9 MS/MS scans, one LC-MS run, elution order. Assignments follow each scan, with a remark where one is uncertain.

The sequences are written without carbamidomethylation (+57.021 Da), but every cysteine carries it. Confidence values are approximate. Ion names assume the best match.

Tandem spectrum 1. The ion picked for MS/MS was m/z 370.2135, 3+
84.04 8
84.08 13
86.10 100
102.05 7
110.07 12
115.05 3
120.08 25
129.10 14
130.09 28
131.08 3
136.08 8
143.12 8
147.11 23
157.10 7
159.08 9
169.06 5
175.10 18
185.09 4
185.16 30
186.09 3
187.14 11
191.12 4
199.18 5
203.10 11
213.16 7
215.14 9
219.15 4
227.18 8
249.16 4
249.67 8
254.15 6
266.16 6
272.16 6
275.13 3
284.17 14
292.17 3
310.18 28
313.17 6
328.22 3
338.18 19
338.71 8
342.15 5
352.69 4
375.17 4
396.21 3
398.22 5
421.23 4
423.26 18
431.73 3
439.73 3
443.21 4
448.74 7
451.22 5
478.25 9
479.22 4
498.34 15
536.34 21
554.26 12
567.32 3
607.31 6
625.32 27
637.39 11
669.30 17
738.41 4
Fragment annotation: {"y1 +K": 147.11, "y2 +H": 284.17, "y3 +H": 421.23, "y4 +G": 478.25, "y5 +F": 625.32, "y5^2": 313.17, "y6 +I": 738.41, "y7^2 +G": 398.22, "y8^2 +T": 448.74, "b2 +VL": 213.16, "y1-18": 129.10, "y1-17": 130.09, "y2-18": 266.16, "y8-18^2": 439.73, "a2": 185.16, "internal TG-28": 131.08, "internal TG": 159.08, "internal LT-28": 187.14, "internal LT": 215.14, "internal LTG-18": 254.15, "internal LTG": 272.16, "internal HH": 275.13, "internal FGH": 342.15, "internal FGHH": 479.22, "imm K-17": 84.08, "imm L/I": 86.10, "imm H": 110.07, "imm F": 120.08}
ID: VLTGIFGHHK
P(correct): 0.99
Precursor mass error: -0.2 ppm

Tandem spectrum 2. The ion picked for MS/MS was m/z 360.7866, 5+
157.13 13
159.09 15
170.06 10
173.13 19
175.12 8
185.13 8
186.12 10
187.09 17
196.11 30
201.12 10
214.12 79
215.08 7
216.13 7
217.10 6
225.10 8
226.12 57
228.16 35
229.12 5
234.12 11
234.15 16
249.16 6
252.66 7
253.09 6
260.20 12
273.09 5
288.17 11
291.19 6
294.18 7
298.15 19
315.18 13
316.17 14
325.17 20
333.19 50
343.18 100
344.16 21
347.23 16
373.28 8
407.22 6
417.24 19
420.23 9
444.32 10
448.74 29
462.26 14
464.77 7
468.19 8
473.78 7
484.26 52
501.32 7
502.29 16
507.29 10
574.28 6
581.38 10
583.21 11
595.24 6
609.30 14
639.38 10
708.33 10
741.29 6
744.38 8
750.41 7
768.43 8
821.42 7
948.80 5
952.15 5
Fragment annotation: {"y2 +LK": 260.20, "y3 +L": 373.28, "y4 +A": 444.32, "y5 +H": 581.38, "y5^2": 291.19, "y7^2 +DH": 417.24, "y8^2 +I": 473.78, "y9^2 +G": 502.29, "y11^3 +DT": 407.22, "b2 +LD": 229.12, "y8-18^2": 464.77, "a2": 201.12}
ID: LDSHQDTGIDHHALLK
P(correct): 0.90
Precursor mass error: +0.2 ppm

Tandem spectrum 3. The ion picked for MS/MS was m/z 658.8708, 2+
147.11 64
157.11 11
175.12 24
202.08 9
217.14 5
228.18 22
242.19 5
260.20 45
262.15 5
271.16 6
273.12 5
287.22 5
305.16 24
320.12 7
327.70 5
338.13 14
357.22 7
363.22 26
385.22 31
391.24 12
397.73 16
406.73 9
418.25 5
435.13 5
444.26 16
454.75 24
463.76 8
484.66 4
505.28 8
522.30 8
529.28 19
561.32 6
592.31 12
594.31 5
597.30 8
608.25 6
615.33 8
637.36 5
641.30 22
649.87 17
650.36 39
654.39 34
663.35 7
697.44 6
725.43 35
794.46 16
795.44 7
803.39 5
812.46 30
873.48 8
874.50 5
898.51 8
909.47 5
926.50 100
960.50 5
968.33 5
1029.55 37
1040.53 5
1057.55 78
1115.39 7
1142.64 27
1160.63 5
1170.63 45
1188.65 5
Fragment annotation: {"y1 +K": 147.11, "y2 +L": 260.20, "y3 +M": 391.24, "y4 +N": 505.28, "y5 +S": 592.31, "y6 +A": 663.35, "y8 +PL": 873.48, "y11 +TVS": 1160.63, "b3 +RTV": 357.22, "b4 +S": 444.26, "b6 +PL": 654.39, "b6^2": 327.70, "b7 +A": 725.43, "b7^2": 363.22, "b8 +S": 812.46, "b8^2": 406.73, "b9 +N": 926.50, "b9^2": 463.76, "b10 +M": 1057.55, "b10^2": 529.28, "b11 +L": 1170.63, "y2-18": 242.19, "b6-17": 637.36, "b8-18": 794.46, "b8-17": 795.44, "b8-18^2": 397.73, "b9-17": 909.47, "b9-18^2": 454.75, "b10-17": 1040.53, "a7": 697.44, "a9": 898.51, "a10": 1029.55, "a11": 1142.64, "precursor-18^2": 649.87, "precursor-17^2": 650.36, "internal SN": 202.08, "internal ASN": 273.12}
ID: RTVSPLASNMLK
P(correct): 0.99
Precursor mass error: -0.9 ppm

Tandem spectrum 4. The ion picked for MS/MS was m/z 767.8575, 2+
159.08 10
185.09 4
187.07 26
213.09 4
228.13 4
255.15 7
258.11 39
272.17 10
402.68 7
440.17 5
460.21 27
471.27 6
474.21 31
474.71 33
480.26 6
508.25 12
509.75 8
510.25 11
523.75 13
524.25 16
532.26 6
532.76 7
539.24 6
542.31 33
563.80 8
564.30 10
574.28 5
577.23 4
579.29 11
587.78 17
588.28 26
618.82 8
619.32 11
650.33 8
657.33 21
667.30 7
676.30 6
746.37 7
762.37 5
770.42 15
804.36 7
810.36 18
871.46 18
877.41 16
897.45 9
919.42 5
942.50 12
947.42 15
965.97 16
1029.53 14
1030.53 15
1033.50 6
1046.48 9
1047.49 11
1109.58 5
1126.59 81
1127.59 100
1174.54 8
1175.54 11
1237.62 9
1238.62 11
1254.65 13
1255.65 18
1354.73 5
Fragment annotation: {"y6": 746.37, "y7 +M": 877.41, "y9 +GV": 1033.50, "y9-18^2": 508.25}
ID: LGTDDGVMEENVQK
P(correct): 0.60
Could also be: something unlisted (0.40)
Likely interfering peptide: DAALHAACHVQPSATLDAAQPR (3+, m/z 767.38): b2 187.07, b3 258.11, y2 272.17, y4 471.27, y5 542.31, b6 579.29, b7 650.33, y6 657.33, y7 770.42, b8 810.36, y8 871.46, y9 942.50, b9 947.42, y10 1029.53, b10 1046.48, y11 1126.59, b11 1174.54, y12 1254.65

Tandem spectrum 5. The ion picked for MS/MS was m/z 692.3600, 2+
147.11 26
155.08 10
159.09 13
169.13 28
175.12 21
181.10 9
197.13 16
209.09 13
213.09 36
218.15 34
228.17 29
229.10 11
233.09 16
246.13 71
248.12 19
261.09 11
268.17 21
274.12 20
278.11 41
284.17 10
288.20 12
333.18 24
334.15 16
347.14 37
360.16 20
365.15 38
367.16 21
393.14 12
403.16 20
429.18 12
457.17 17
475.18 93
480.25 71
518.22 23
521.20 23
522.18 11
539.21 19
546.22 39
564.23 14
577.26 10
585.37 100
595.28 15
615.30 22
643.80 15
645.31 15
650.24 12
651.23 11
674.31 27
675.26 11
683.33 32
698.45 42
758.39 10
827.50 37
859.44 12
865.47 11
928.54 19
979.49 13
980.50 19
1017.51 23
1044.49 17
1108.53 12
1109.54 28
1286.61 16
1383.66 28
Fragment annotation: {"y1 +R": 175.12, "y2 +I": 288.20, "y5 +PTV": 585.37, "y6 +L": 698.45, "y7 +E": 827.50, "y8 +T": 928.54, "b2-18": 209.09, "b5-18": 539.21}
ID: EPDNTELPTVIR
P(correct): 0.99
Precursor mass error: +0.9 ppm

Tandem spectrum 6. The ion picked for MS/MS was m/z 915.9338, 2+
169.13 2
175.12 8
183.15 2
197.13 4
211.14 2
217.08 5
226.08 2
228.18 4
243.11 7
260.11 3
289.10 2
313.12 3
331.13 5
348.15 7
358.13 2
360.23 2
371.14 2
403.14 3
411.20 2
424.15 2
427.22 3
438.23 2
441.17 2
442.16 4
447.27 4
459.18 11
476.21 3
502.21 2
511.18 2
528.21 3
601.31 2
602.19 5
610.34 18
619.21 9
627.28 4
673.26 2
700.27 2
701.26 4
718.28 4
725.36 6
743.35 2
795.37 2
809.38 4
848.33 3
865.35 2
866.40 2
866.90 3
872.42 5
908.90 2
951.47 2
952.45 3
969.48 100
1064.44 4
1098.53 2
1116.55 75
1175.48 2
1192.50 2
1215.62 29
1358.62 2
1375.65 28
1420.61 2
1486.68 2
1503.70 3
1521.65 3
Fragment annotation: {"y3 +YQK": 438.23, "y4 +Y": 601.31, "y8": 1064.44, "y9 +Q": 1192.50, "y11 +DL": 1420.61, "y12 +T": 1521.65, "y14^2 +PL": 866.40, "b2 +VP": 197.13, "y9-17": 1175.48, "b10-17": 1098.53, "b12-18": 1375.65, "a2": 169.13}
ID: VPLTDLQTCSDYYQK
P(correct): 0.90
Precursor mass error: +1.4 ppm

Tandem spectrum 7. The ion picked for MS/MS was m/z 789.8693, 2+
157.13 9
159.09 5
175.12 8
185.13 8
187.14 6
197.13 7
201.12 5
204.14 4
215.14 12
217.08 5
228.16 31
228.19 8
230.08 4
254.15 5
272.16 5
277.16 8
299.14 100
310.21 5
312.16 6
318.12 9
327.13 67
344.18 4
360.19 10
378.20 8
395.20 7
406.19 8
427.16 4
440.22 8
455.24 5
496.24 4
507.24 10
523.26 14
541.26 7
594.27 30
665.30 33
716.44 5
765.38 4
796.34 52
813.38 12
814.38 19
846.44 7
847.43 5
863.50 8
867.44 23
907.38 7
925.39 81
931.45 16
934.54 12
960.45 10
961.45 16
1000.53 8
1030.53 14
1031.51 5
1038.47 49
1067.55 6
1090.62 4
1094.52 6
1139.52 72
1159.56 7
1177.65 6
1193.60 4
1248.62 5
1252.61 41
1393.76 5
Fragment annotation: {"y1 +R": 175.12, "y3 +AC": 406.19, "y4 +T": 507.24, "y5 +S": 594.27, "y6 +A": 665.30, "y7 +M": 796.34, "y8 +E": 925.39, "y9 +L": 1038.47, "y10 +T": 1139.52, "y11 +L": 1252.61, "b2 +YY": 327.13, "b3 +L": 440.22, "b4 +T": 541.26, "y8-18": 907.38, "b4-18": 523.26, "b6-18": 765.38, "a2": 299.14, "internal LT-28": 187.14, "internal LT-18": 197.13, "internal LT": 215.14, "internal YL": 277.16, "internal TLE": 344.18, "internal YLT-18": 360.19, "internal YLT": 378.20}
ID: YYLTLEMASTACR
P(correct): 0.99
Precursor mass error: +1.4 ppm

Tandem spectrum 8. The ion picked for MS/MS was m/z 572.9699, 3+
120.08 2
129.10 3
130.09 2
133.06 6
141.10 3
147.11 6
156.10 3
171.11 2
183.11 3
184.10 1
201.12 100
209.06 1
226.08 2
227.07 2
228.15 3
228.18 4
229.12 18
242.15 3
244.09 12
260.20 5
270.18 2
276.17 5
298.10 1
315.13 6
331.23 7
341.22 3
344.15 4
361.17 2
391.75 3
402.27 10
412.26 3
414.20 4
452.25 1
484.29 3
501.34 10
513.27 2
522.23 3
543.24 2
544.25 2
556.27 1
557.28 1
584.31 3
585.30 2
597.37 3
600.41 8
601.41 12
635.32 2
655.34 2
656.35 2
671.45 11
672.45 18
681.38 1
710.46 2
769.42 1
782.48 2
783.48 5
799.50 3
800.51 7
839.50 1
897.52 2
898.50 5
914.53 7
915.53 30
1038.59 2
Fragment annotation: {"y2 +TR": 276.17, "y4 +MD": 522.23, "y5 +I": 635.32, "b4": 484.29, "b5 +I": 597.37, "b6 +L": 710.46, "b7 +E": 839.50, "b11-17^2": 655.34}
ID: IRVDILENEIMDTR
P(correct): 0.90
Precursor mass error: +0.1 ppm
Likely interfering peptide: DIDQAVVAALK (2+, m/z 571.82): y1 147.11, b2 229.12, y2 260.20, y3 331.23, b3 344.15, y4 402.27, y5 501.34, b5 543.24, y6 600.41, y7 671.45, y8 799.50, y9 914.53

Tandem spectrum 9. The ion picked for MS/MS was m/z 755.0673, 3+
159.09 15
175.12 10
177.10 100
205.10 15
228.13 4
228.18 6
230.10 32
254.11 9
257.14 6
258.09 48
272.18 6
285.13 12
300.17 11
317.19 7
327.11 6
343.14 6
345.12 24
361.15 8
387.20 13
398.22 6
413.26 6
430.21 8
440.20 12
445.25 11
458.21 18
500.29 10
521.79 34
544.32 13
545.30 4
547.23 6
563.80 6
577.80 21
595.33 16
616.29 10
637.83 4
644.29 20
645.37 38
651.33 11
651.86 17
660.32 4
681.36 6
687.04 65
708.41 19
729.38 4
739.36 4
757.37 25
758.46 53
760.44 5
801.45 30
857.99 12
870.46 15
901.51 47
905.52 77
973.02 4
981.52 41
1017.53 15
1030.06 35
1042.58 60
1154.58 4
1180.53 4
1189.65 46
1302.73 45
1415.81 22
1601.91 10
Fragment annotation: {"y1 +R": 175.12, "y3 +AA": 317.19, "y4 +Q": 445.25, "y5 +V": 544.32, "y6 +T": 645.37, "y7 +L": 758.46, "y8 +F": 905.52, "y9 +H": 1042.58, "y9^2": 521.79, "y10 +F": 1189.65, "y10^2": 595.33, "y11 +L": 1302.73, "y12 +I": 1415.81, "y12^2": 708.41, "y13 +W": 1601.91, "y13^2": 801.45, "y14^2 +L": 857.99, "y15^2 +S": 901.51, "y16^2 +C": 981.52, "y17^2 +P": 1030.06, "y17^3": 687.04, "b2 +GF": 205.10, "y16-17^2": 973.02, "b6-18": 644.29, "a2": 177.10, "internal VQ": 228.13, "internal PC-28": 230.10, "internal FH-28": 257.14, "internal PC": 258.09, "internal LW-28": 272.18, "internal FH": 285.13, "internal LW": 300.17, "internal PCS-18": 327.11, "internal CSL-18": 343.14, "internal PCS": 345.12, "internal CSL": 361.15, "internal SLW": 387.20, "internal LFH": 398.22, "internal LWI": 413.26, "internal PCSL": 458.21, "internal SLWI": 500.29, "internal CSLW": 547.23, "internal PCSLWI": 757.37, "imm W": 159.09}
ID: GFPCSLWILFHFLTVQAAR
P(correct): 0.99
Precursor mass error: +1.3 ppm

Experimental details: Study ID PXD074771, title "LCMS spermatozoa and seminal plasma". organism=Equus caballus. Sample conditions: material: seminal plasma. Enzymatic digestion was performed using trypsin. Acquisition: HCD on Q Exactive HF.